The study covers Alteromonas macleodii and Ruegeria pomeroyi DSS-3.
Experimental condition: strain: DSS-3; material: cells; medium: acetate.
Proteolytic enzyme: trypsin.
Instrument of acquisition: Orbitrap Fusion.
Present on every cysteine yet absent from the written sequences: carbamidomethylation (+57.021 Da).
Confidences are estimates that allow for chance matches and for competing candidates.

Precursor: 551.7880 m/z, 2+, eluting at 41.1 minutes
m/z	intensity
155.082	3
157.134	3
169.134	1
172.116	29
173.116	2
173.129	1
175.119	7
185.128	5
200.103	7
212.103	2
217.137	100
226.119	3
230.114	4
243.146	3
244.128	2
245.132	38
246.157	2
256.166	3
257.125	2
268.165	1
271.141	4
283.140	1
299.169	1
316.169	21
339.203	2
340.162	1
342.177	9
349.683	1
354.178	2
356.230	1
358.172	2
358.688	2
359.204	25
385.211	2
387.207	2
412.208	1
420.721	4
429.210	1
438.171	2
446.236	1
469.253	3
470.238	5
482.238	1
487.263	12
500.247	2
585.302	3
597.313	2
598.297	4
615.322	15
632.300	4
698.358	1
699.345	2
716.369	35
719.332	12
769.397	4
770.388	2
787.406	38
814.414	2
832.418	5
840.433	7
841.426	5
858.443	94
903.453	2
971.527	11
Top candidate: MLAATQQPSR [high, 99%]
Modified residues: none
Formula: C45H79N15O15S
Theoretical neutral mass: 1101.5601 Da
Error: +1.2 ppm
Share of listed intensity explained: 82%
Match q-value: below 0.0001
Precursor neutral mass: 1101.561 Da
Assignments:
a2	217.14
y8	858.44
y7	787.41
b2	245.13
y6	716.37
y3	359.20
b3	316.17
y5	615.32
y4	487.26
y9	971.53
y3-NH3	342.18
y8-H2O	840.43
y1	175.12
internal LA	185.13
b8	841.43
b6-H2O	598.30
internal TQ	230.11
y7-H2O	769.40
y8-H2O++	420.72
internal LA-CO	157.13
internal LAA	256.17
internal QP	226.12
y4-H2O	469.25
internal TQQ	358.17
internal QQP	354.18
y6++	358.69
y6-NH3	699.35
b4	387.21
y5-H2O	597.31
internal QQ	257.13
internal TQ-H2O	212.10
internal AAT	244.13
y6-H2O	698.36
internal TQQ-H2O	340.16
y6-H2O++	349.68
internal ATQQ	429.21
Likely co-fragmented peptide: AGAALSGEAEAR (2+, m/z 551.78): b3 200.10, y2 246.16, b4 271.14, y4 446.24, y6 632.30, y7 719.33, y8 832.42, y9 903.45